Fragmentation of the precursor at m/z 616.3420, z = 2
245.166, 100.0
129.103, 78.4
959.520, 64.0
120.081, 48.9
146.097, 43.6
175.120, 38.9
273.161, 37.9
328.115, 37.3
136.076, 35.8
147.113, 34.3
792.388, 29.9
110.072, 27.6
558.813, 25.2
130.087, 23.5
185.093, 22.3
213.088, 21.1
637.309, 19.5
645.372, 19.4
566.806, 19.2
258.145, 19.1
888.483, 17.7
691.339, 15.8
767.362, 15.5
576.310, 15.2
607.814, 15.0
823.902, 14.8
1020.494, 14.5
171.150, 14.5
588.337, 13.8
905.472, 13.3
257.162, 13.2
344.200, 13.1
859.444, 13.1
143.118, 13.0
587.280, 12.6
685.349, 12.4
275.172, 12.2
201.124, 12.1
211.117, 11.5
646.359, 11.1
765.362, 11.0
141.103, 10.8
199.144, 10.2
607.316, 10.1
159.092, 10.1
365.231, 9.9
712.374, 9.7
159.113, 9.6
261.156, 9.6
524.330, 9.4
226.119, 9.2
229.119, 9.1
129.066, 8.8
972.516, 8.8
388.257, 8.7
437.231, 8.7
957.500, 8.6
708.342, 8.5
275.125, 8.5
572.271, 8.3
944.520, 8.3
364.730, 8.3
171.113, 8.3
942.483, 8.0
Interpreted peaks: 147.113: y1 +K, 275.172: y2 +Q, 388.257: y3 +I, 888.483: y7, 959.520: y8 +A, 273.161: b2 +[Delta:H(2)C(2)]-VF, 344.200: b3 +A, 587.280: b5 +EN, 957.500: b8 +KEI, 129.103: y1-18, 130.087: y1-17, 257.162: y2-18, 258.145: y2-17, 245.166: a2, 120.081: Imm-F
Matches:
  [Delta:H(2)C(2)]-VFAENKEIQK, probability 45%
Neutral mass: 1230.669 Da

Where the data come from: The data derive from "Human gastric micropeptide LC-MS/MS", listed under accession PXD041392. Biological source: Homo sapiens. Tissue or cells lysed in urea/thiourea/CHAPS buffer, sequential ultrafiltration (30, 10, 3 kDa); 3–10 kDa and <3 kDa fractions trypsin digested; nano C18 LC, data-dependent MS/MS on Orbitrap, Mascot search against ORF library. Cleaved with trypsin. Fragmentation by HCD; spectra measured on Orbitrap Fusion Lumos.